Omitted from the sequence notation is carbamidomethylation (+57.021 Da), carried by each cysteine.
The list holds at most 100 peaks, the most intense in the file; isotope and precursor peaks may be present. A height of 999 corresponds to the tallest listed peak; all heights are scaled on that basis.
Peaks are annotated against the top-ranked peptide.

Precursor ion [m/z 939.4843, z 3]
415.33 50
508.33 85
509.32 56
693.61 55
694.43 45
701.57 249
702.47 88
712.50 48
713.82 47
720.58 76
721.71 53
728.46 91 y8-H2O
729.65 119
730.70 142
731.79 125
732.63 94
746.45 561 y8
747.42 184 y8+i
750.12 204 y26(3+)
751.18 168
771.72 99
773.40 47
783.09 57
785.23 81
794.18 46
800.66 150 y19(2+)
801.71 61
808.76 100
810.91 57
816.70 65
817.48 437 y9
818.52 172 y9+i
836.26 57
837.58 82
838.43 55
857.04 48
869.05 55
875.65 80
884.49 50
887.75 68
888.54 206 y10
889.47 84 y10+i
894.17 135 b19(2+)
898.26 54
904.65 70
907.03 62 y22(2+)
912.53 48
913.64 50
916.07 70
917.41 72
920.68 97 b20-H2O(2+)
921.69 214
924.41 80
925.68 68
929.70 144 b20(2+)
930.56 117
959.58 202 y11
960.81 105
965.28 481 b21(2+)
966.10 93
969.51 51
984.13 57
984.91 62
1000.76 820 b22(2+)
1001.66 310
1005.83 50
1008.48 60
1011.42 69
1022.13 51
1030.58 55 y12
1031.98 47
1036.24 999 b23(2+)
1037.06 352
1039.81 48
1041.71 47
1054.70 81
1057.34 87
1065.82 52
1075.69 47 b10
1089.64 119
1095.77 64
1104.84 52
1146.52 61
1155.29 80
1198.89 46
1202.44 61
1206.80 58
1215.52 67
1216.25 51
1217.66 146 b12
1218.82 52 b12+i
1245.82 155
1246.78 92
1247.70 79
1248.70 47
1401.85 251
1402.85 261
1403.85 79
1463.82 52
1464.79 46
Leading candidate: VYHVAHALLAAAPAAGSDAAAAAPSSSGPSK (prob. 0.90)
PTMs: none
Formula: C123H194N36O40
Theoretical neutral mass: 2815.4253 Da
Mass error: +2.0 ppm
Bonds covered: 9 of 30
Protein: Signal recognition particle subunit SRP68 (CHLRE_06g267100v5, A0A2K3DN40)
Taxon: Chlamydomonas reinhardtii
Observed mass: 2815.431 Da
Order not fixed by the main ion series: V1-A5, H6-L9, P13-A19, P24-K31

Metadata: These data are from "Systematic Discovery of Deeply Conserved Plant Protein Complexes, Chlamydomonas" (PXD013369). Taxonomy: Chlamydomonas reinhardtii. Recorded for this sample: run type: fraction series; strain: UTEX 2337 (cell wall-less); material: whole cells; extract: nuclear extract (CelLytic PN kit); method: size exclusion fractionation (BioSep-SEC-s4000), Orbitrap Fusion; fraction: 27. Enzyme: trypsin. Fragments were measured at unit resolution, so match them within 0.5 m/z.